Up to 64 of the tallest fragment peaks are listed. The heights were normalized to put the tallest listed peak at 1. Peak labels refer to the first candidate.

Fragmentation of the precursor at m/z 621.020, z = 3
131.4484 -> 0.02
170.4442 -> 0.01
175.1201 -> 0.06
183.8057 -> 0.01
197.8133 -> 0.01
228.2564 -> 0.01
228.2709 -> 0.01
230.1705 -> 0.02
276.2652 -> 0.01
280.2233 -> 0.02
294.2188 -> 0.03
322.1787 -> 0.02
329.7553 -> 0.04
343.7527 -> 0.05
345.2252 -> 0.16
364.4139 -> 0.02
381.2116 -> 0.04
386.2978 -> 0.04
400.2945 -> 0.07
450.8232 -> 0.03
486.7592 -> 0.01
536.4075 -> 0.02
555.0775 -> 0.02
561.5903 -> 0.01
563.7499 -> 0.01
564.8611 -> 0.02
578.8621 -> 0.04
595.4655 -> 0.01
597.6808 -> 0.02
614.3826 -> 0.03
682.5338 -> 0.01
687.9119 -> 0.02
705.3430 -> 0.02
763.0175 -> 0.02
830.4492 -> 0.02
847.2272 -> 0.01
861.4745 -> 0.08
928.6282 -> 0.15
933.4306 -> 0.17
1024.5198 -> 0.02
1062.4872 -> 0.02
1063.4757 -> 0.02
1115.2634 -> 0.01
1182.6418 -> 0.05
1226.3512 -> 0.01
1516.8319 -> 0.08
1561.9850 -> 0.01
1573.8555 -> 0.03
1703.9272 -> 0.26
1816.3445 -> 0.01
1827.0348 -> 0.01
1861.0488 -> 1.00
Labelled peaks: y(1) +R 175.1201; y(3) +GL 345.2252; y(6) +AC[Propionamide]D 705.3430; y(8) +PM 933.4306; b(1)^2 +[TMT6plex]-K[TMT6plex] 294.2188; b(2)^2 +V 343.7527; b(3)^2 +I 400.2945; b(4) +E 928.6282; b(6)^2 +PM 578.8621; b(7)^2 +A 614.3826; b(9) +C[Propionamide]D 1516.8319; b(10) +G 1573.8555; p 1861.0488; tag ion 230.1705
ID: [TMT6plex]-K[TMT6plex]VIEPMAC[Propionamide]DGLR
Confidence: 99%
Modified residues: a TMT 6/10/11-plex tag on the N-terminus, a TMT 6/10/11-plex tag on K1 and propionamide on C8 | Elemental formula: C75[13C]8H143N19[15N]2O22S2 | Calculated monoisotopic mass: 1860.0367 Da | Bonds covered: 9 of 11 | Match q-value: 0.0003 | Protein match: Plasma membrane calcium-transporting ATPase 2 (Atp2b2, Q9R0K7) | Protein positions: 614-625 | Species: Mus musculus | Precursor neutral mass: 1860.038 Da | Order not shown by the fragments: P5-M6, C8-D9

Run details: Biological source: Mus musculus. The sample: material: brain myelin; mixed conditions: wild type and FA2H knockout at 6, 13 and 17 months. Enzyme used for proteolysis: trypsin. The measurements were made on LTQ Orbitrap Velos. Multiply charged fragments may be listed at their singly charged m/z, since the data were charge-deconvoluted.